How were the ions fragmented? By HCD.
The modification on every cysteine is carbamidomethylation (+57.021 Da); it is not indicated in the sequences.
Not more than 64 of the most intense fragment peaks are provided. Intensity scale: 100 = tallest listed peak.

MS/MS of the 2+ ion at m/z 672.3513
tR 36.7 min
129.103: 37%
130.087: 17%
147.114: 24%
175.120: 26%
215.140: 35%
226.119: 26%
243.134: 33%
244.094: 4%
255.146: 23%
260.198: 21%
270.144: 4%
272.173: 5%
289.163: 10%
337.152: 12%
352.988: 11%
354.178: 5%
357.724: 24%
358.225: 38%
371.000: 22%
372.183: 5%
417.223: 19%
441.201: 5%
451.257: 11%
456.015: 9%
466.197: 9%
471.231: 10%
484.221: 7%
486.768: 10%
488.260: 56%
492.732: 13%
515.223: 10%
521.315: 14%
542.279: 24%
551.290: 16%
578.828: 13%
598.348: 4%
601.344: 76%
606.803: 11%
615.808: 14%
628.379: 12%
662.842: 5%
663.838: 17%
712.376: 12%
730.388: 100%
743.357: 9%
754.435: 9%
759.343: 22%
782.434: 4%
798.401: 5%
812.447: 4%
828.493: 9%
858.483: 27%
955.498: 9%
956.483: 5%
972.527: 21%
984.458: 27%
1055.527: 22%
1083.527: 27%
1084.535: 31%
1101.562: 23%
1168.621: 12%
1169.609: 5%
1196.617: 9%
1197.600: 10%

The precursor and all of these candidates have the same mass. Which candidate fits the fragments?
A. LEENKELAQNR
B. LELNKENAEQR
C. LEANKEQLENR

It's A: LEENKELAQNR.

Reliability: 0.99
Interpreted peaks: 175.120 is y1, 215.140 is a2, 243.134 is b2, 244.094 is int. EN, 289.163 is y2, 372.183 is b3, 417.223 is y3, 471.231 is y4-NH3, 486.768 is y8++, 488.260 is y4, 542.279 is y9-H2O++, 551.290 is y9++, 601.344 is y5, 606.803 is y10-H2O++, 615.808 is y10++, 663.838 is precursor-NH3++, 712.376 is y6-H2O, 730.388 is y6, 743.357 is b6, 858.483 is y7, 955.498 is y8-NH3, 972.527 is y8, 1055.527 is b9, 1084.535 is y9-NH3, 1101.562 is y9